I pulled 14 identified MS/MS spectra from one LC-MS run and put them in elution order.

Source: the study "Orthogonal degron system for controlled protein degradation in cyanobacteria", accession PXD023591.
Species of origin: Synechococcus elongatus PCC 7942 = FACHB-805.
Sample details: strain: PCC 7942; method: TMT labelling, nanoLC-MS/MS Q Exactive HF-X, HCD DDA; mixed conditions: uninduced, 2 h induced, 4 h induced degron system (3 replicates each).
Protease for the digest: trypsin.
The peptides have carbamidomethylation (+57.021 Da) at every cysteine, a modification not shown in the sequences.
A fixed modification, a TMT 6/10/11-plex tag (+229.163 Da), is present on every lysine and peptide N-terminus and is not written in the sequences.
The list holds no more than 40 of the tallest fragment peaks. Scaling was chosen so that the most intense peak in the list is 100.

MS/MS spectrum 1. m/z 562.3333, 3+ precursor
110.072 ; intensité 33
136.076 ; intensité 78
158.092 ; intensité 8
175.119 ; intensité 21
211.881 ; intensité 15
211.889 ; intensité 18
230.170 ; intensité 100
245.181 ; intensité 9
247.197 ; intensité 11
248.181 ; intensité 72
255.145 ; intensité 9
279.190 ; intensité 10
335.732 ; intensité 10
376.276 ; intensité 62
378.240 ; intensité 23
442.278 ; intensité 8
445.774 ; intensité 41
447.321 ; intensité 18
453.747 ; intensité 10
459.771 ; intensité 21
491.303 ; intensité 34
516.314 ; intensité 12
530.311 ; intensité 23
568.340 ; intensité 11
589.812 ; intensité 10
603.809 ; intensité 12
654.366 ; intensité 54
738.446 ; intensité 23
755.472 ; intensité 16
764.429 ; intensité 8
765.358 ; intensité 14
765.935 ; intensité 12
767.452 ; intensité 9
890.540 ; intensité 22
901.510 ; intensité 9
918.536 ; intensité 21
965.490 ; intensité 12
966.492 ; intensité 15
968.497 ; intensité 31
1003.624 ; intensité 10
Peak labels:
376.276	y1
491.303	y2
654.366	y3
767.452	y4
755.472	b5
378.240	b5^2
918.536	b6
459.771	b6^2
516.314	b7^2
568.340	b3-NH3
738.446	b5-NH3
901.510	b6-NH3
890.540	a6
136.076	immonium Y
230.170	intact tag
Putative peptide: RQALGYIYDK - very high, 99%
PTMs: only the fixed ones
Calculated mass: 1683.9714 Da
Intensity explained: 53%
Observed mass: 1683.978 Da
Order taken from the database: R1-G5

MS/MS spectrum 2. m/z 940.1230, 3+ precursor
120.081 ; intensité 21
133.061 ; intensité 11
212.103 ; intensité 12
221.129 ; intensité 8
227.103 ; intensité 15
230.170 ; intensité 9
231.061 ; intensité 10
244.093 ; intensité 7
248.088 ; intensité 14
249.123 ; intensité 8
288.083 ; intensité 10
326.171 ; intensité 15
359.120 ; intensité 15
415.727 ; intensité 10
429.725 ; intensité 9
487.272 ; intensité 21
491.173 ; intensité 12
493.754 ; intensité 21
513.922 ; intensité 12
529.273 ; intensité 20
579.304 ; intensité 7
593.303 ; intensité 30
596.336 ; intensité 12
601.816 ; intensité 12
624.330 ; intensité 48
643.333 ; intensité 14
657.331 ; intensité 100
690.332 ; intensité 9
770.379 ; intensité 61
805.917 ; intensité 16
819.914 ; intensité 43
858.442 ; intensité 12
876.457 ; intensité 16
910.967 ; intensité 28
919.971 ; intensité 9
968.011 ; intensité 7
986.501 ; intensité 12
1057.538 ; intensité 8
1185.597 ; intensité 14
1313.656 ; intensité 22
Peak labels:
133.061	y1
248.088	y2
491.173	y5
487.272	b3
624.330	b4
858.442	b6
429.725	b6^2
986.501	b7
493.754	b7^2
1057.538	b8
529.273	b8^2
1185.597	b9
593.303	b9^2
1313.656	b10
657.331	b10^2
770.379	b12^2
819.914	b13^2
876.457	b14^2
919.971	b15^2
231.061	y2-NH3
910.967	b15-H2O^2
596.336	a4
221.129	int TF-CO
227.103	int PE
244.093	int AGD
249.123	int TF
288.083	int GDD
326.171	int PEV
359.120	int AGDD
690.332	int PHQAQQ
120.081	immonium F
230.170	intact tag
Putative peptide: GAEHPHQAQQPEVLSIQTFAGDDN - very high, 99%
PTMs: only the fixed ones
Calculated mass: 2817.3521 Da
Intensity explained: 88%
Observed mass: 2817.347 Da
Order taken from the database: G1-E3, P5-H6, P11-E12, I16-F19, A20-D22

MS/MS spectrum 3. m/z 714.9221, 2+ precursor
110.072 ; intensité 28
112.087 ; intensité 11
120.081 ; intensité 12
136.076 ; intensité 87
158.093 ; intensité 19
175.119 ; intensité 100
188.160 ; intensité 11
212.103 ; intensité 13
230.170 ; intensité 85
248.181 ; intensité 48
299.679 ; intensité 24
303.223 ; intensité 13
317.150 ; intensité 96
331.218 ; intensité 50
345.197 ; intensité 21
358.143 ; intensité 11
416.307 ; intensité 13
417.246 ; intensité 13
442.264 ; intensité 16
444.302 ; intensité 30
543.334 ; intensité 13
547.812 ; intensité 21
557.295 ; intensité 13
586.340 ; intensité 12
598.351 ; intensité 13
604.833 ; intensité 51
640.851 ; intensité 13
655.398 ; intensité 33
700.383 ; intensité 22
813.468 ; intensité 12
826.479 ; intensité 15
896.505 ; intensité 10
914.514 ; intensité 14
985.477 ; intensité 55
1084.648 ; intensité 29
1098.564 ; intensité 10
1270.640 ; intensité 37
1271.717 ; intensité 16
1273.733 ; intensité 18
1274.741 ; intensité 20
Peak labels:
175.119	y1
1084.648	y10
345.197	b1
586.340	b4
700.383	b5
813.468	b6
914.514	b7
158.093	y1-NH3
826.479	y7-NH3
896.505	b7-H2O
442.264	int LNLT
112.087	immonium R-NH3
230.170	intact tag
Putative peptide: DAGLNLTLVQR - very high, 99%
PTMs: only the fixed ones
Calculated mass: 1427.8299 Da
Intensity explained: 33%
Observed mass: 1427.830 Da
Order taken from the database: A2-L4, L8-Q10
Probably mixed in: TIPNPMELER [z=2] - y3 417.246, b2 444.302, b4 655.398, y8 985.477, y9 1098.564

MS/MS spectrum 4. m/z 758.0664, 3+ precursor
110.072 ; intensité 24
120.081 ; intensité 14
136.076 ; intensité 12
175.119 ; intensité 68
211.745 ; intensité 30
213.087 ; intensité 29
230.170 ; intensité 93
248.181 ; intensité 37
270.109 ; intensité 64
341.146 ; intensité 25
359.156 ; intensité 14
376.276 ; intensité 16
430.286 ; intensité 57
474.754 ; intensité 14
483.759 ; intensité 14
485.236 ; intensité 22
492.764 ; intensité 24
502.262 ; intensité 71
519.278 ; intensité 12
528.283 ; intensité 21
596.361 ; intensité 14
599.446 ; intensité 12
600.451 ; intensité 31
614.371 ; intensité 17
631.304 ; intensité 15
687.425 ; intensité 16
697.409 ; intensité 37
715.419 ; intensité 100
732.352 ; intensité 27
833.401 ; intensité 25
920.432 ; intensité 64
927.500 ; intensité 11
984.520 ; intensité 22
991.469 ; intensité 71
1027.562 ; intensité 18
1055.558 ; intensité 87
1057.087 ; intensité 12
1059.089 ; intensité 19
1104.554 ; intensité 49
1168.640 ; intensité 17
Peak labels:
175.119	y1
502.262	y4
631.304	y5
732.352	y6
833.401	y7
920.432	y8
991.469	y9
1104.554	y10
430.286	b2
614.371	b4
715.419	b5
927.500	b7
984.520	b8
1055.558	b9
1168.640	b10
485.236	y4-NH3
596.361	b4-H2O
697.409	b5-H2O
687.425	a5
1027.562	a9
213.087	int PD
270.109	int PDG
341.146	int PDGA
230.170	intact tag
Putative peptide: SLPSTPDGAILASTTEPTER - very high, 99%
PTMs: only the fixed ones
Calculated mass: 2271.1797 Da
Intensity explained: 77%
Observed mass: 2271.177 Da
Order taken from the database: S1-L2, P3-S4, P6-D7, P17-E19

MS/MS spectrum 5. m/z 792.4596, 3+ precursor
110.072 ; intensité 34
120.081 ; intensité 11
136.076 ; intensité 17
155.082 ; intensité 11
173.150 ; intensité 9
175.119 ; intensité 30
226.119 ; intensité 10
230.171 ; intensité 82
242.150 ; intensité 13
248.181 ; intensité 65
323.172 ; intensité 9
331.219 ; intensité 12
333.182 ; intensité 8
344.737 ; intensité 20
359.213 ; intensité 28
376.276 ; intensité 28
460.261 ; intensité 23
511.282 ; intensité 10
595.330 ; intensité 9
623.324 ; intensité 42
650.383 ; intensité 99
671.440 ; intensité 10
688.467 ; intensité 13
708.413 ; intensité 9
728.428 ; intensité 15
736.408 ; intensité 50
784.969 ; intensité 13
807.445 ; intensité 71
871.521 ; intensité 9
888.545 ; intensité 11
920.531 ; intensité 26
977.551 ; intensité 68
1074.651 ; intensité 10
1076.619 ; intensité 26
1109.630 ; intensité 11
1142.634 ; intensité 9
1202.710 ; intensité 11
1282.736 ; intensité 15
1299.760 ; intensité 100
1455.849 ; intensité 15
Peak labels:
376.276	y1
688.467	y4
344.737	y4^2
888.545	y6
1074.651	y8
1202.710	y10
1299.760	y11
650.383	y11^2
1455.849	y13
728.428	y13^2
784.969	y14^2
359.213	b1
460.261	b2
623.324	b3
736.408	b4
807.445	b5
920.531	b6
977.551	b7
1076.619	b8
671.440	y4-NH3
871.521	y6-NH3
1282.736	y11-NH3
331.219	a1
595.330	a3
708.413	a4
155.082	int PG
226.119	int PGA
242.150	int ALG
136.076	immonium Y
230.171	intact tag
Putative peptide: ETYLALGVPGASVAEGVRK - very high, 99%
PTMs: only the fixed ones
Calculated mass: 2374.3626 Da
Intensity explained: 82%
Observed mass: 2374.357 Da
Order taken from the database: G10-A11, S12-V13, A14-E15, G16-R18

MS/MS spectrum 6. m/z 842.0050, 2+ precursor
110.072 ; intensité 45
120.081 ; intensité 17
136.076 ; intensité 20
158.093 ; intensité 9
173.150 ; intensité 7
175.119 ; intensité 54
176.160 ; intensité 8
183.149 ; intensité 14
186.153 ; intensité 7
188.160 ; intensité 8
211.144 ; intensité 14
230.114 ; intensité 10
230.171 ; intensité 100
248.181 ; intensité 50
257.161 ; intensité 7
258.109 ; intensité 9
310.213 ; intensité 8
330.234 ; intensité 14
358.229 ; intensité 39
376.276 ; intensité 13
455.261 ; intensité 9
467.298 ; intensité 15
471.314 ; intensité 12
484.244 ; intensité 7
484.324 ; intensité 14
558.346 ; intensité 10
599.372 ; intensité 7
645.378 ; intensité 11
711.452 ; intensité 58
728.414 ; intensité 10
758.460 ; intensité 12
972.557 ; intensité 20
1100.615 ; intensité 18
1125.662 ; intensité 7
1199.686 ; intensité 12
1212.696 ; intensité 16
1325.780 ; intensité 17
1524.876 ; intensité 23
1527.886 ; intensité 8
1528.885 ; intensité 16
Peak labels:
175.119	y1
484.324	y4
711.452	y7
1125.662	y11
1212.696	y12
1325.780	y13
358.229	b1
471.314	b2
558.346	b3
645.378	b4
758.460	b5
972.557	b7
1100.615	b9
1199.686	b10
158.093	y1-NH3
257.161	y2-NH3
467.298	y4-NH3
330.234	a1
183.149	int PI-CO
211.144	int PI
310.213	int VPI
230.171	intact tag
Putative peptide: QLSSLVDAGVPIVR - very high, 99%
PTMs: only the fixed ones
Calculated mass: 1681.9930 Da
Intensity explained: 64%
Observed mass: 1681.995 Da
Order taken from the database: V6-D7, A8-G9, P11-V13

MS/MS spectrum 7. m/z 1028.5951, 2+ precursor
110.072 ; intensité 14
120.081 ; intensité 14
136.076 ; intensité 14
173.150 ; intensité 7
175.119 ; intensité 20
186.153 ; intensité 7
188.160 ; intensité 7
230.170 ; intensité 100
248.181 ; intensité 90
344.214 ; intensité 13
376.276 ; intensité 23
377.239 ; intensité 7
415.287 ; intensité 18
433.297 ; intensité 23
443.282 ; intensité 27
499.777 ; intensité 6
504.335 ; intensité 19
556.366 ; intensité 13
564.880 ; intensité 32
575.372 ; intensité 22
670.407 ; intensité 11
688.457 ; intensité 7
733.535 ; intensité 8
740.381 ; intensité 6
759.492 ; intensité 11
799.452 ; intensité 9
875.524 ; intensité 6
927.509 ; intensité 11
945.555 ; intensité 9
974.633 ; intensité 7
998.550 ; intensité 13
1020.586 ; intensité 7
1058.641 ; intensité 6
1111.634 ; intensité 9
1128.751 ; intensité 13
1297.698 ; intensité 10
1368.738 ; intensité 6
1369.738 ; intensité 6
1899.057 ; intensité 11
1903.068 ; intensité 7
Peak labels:
376.276	y1
433.297	y2
504.335	y3
575.372	y4
688.457	y5
759.492	y6
945.555	y8
1058.641	y9
344.214	b2
443.282	b3
556.366	b4
670.407	b5
799.452	b6
927.509	b7
998.550	b8
1111.634	b9
1297.698	b11
1368.738	b12
415.287	a3
230.170	intact tag
1369.738	b12+i
Putative peptide: GGVINEQALADAIAAGK - very high, 99%
PTMs: only the fixed ones
Calculated mass: 2055.1730 Da
Intensity explained: 56%
Observed mass: 2055.176 Da
Order taken from the database: G1-G2, A10-D11

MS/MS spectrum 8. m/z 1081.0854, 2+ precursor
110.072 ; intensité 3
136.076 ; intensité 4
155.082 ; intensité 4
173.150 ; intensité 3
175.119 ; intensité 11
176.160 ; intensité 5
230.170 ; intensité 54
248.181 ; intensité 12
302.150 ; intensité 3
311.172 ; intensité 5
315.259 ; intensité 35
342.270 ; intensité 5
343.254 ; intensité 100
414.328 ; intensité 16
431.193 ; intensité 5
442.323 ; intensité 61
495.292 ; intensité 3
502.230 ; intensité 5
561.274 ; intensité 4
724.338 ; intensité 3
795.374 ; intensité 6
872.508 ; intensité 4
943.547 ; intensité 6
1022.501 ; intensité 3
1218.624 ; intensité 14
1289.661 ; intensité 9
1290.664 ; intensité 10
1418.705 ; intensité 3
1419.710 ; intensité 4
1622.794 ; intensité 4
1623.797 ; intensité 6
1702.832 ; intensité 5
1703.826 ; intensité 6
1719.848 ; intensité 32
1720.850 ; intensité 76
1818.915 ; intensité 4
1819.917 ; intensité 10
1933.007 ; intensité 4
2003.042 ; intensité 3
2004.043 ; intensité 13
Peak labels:
175.119	y1
561.274	y5
724.338	y6
795.374	y7
1022.501	y9
1218.624	y11
1289.661	y12
1418.705	y13
1622.794	y15
1719.848	y16
1818.915	y17
343.254	b1
442.323	b2
872.508	b6
943.547	b7
1702.832	y16-NH3
315.259	a1
414.328	a2
155.082	int PG
302.150	int PGF
311.172	int PVN
431.193	int PGFE
495.292	int PVNLA
502.230	int PGFEA
136.076	immonium Y
230.170	intact tag
1290.664	y12+i
1419.710	y13+i
1623.797	y15+i
1703.826	y16-NH3+i
Putative peptide: LVPGFEAPVNLAYSQGNR - very high, 99%
PTMs: only the fixed ones
Calculated mass: 2160.1530 Da
Intensity explained: 76%
Observed mass: 2160.156 Da
Order taken from the database: G4-F5, P8-V9, N10-L11, S14-N17

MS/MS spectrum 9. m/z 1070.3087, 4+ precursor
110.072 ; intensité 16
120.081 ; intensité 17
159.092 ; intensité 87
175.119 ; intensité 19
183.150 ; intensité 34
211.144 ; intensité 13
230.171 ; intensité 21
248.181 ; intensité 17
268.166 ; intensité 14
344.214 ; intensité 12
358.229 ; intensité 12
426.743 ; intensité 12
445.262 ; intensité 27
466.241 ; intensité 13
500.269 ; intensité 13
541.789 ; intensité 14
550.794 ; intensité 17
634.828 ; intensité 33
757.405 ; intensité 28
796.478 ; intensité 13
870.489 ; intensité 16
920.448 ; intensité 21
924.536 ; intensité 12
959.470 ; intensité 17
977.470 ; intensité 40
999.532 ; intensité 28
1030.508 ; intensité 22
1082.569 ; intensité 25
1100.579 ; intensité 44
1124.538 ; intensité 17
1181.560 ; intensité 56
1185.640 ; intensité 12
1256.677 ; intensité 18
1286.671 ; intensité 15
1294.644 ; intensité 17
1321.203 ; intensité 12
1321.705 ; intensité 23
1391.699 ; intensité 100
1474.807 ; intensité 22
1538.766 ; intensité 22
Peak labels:
175.119	y1
466.241	y3
920.448	y7
977.470	y8
1124.538	y9
1181.560	y10
1294.644	y11
1391.699	y12
1538.766	y13
344.214	b1
445.262	b2
757.405	b6
870.489	b7
999.532	b8
1100.579	b9
1286.671	b10
1321.203	b22^2
1082.569	b9-H2O
183.150	int IP-CO
211.144	int IP
268.166	int PIG
110.072	immonium H
120.081	immonium F
159.092	immonium W
230.171	intact tag
Putative peptide: NTPGGTLETWVIIPRPHENVEAVFPIGFGPEVEQYR - high, 90%
PTMs: only the fixed ones
Calculated mass: 4277.2112 Da
Intensity explained: 74%
Observed mass: 4277.206 Da
Order taken from the database: P3-T6, V11-A22, P30-E33, Q34-Y35
Probably mixed in: QPLLDQHPYGAGNDPLEIQFGAIFPSR [z=3] - b5 796.478, b6 924.536, b9 1321.705, y13 1474.807

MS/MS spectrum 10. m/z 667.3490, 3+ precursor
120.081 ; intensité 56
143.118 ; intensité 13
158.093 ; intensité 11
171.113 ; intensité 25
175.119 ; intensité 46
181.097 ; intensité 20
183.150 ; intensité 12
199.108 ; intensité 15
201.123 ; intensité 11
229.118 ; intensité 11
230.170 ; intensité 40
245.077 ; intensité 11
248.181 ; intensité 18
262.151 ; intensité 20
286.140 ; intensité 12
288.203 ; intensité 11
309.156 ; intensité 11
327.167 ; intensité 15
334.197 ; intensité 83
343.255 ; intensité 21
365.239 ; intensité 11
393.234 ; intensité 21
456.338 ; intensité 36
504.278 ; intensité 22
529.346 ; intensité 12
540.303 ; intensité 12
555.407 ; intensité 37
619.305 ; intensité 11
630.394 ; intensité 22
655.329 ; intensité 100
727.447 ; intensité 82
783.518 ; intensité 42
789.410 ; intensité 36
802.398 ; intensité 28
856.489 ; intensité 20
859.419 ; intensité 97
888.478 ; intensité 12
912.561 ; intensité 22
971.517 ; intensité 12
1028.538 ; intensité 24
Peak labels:
175.119	y1
288.203	y2
529.346	y4
630.394	y5
727.447	y6
856.489	y7
971.517	y8
1028.538	y9
393.234	b1
540.303	b2
655.329	b3
802.398	b4
859.419	b5
158.093	y1-NH3
365.239	a1
143.118	int GL-CO
171.113	int GL
181.097	int PT-H2O
199.108	int PT
245.077	int DE
286.140	int LGD
309.156	int PTQ-H2O
327.167	int PTQ
120.081	immonium F
230.170	intact tag
Putative peptide: YFDFGLGDEPTQILR - very high, 99%
PTMs: only the fixed ones
Calculated mass: 1999.0254 Da
Intensity explained: 65%
Observed mass: 1999.025 Da
Order taken from the database: Q12-I13

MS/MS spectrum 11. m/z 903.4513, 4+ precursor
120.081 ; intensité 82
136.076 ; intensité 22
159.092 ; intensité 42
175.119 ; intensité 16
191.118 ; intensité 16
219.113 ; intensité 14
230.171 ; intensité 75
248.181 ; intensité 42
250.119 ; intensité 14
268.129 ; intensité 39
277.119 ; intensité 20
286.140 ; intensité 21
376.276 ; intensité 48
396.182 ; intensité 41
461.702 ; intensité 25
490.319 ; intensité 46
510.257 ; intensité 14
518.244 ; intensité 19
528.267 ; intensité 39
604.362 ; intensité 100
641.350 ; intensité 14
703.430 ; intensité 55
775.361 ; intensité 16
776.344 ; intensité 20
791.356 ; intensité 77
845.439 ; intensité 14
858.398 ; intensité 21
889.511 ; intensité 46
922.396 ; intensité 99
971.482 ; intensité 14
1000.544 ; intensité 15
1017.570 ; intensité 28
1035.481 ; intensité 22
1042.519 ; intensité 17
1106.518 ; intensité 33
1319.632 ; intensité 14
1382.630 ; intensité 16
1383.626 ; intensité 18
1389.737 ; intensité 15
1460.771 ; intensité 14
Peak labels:
376.276	y1
490.319	y2
604.362	y3
703.430	y4
889.511	y5
1017.570	y6
1389.737	y10
1460.771	y11
791.356	b6
922.396	b7
1035.481	b8
1106.518	b9
1382.630	b11
1000.544	y6-NH3
858.398	b7-CH4SO
971.482	b8-CH4SO
1042.519	b9-CH4SO
191.118	int AF-CO
219.113	int AF
268.129	int PST-H2O
277.119	int FE
286.140	int PST
528.267	int PSTIE
641.350	int PSTIEI
120.081	immonium F
159.092	immonium W
230.171	intact tag
1383.626	b11+i
Putative peptide: M(ox)GADNGMLAFEPSTIEIQAGDTVQWVNNK - high, 85%
PTMs: oxidation on M1
Calculated mass: 3609.7849 Da
Intensity explained: 80%
Observed mass: 3609.776 Da
Order taken from the database: M1-G6, F10-E11, P12-Q18, G20-V23

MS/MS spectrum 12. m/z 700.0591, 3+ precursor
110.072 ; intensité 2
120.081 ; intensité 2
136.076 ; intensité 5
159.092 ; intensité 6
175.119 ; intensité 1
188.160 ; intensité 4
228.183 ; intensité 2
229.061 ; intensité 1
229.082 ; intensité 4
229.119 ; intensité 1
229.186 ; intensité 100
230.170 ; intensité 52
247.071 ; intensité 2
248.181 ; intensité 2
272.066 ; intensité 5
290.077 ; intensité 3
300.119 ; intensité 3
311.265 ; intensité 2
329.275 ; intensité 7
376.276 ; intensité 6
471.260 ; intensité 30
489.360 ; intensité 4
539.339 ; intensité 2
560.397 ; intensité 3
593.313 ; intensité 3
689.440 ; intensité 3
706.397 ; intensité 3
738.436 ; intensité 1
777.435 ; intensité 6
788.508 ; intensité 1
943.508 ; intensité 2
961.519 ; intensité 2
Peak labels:
376.276	y1
489.360	y2
560.397	y3
689.440	y4
788.508	y5
593.313	b3
706.397	b4
777.435	b5
961.519	b7
943.508	b7-H2O
120.081	immonium F
136.076	immonium Y
159.092	immonium W
230.170	intact tag
Putative peptide: TFDLAPSWYVEALK - very high, 99%
PTMs: only the fixed ones
Calculated mass: 2097.1552 Da
Intensity explained: 36%
Observed mass: 2097.155 Da
Order taken from the database: T1-D3, P6-S7, W8-Y9

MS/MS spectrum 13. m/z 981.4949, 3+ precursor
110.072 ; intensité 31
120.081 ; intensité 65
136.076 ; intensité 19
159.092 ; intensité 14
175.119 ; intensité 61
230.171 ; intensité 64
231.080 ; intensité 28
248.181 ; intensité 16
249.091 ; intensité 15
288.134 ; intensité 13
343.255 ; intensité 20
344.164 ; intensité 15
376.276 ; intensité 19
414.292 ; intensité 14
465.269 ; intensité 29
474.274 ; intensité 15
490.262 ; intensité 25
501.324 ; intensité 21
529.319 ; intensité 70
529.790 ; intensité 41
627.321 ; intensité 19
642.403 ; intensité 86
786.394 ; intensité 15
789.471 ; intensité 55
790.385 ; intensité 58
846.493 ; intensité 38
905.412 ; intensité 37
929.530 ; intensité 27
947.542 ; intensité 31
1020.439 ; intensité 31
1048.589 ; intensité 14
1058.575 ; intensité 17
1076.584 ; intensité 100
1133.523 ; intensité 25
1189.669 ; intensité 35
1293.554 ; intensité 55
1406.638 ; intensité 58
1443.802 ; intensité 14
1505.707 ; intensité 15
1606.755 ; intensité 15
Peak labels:
175.119	y1
490.262	y4
627.321	y5
790.385	y6
905.412	y7
1020.439	y8
1133.523	y9
1293.554	y10
1406.638	y11
1505.707	y12
1606.755	y13
343.255	b1
414.292	b2
529.319	b3
642.403	b4
789.471	b5
846.493	b6
947.542	b7
1076.584	b8
1189.669	b9
929.530	b7-H2O
1058.575	b8-H2O
501.324	a3
1048.589	a8
231.080	int M(ox)T-H2O
249.091	int M(ox)T
110.072	immonium H
120.081	immonium F
136.076	immonium Y
230.171	intact tag
Putative peptide: LADLFGTELM(ox)TVICLDDYHSLDR - very high, 99%
PTMs: oxidation on M10
Calculated mass: 2941.4404 Da
Intensity explained: 86%
Observed mass: 2941.463 Da
Order taken from the database: S20-D22

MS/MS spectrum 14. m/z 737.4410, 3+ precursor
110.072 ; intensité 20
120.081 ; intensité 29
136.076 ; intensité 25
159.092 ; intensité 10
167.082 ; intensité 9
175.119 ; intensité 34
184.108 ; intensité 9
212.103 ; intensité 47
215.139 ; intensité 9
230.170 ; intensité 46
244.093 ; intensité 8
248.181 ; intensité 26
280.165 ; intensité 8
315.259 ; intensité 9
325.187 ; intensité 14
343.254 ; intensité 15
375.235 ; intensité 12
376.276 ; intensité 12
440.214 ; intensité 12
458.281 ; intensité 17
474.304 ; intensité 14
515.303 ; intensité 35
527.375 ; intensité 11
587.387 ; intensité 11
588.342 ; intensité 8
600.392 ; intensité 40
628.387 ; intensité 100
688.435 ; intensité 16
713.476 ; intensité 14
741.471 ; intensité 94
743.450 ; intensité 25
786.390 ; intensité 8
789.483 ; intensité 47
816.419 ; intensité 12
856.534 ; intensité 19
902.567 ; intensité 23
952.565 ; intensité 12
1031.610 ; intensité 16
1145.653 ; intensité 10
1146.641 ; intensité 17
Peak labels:
175.119	y1
375.235	y3
474.304	y4
587.387	y5
688.435	y6
789.483	y7
902.567	y8
1031.610	y9
1145.653	y10
343.254	b1
458.281	b2
515.303	b3
628.387	b4
741.471	b5
952.565	b7
315.259	a1
600.392	a4
713.476	a5
184.108	int PN-CO
212.103	int PN
215.139	int IT
244.093	int NE
325.187	int IPN
230.170	intact tag
Putative peptide: IDGLIPNLNEITTLVSLR - very high, 99%
PTMs: only the fixed ones
Calculated mass: 2209.2885 Da
Intensity explained: 72%
Observed mass: 2209.301 Da
Order taken from the database: P6-N7, S16-L17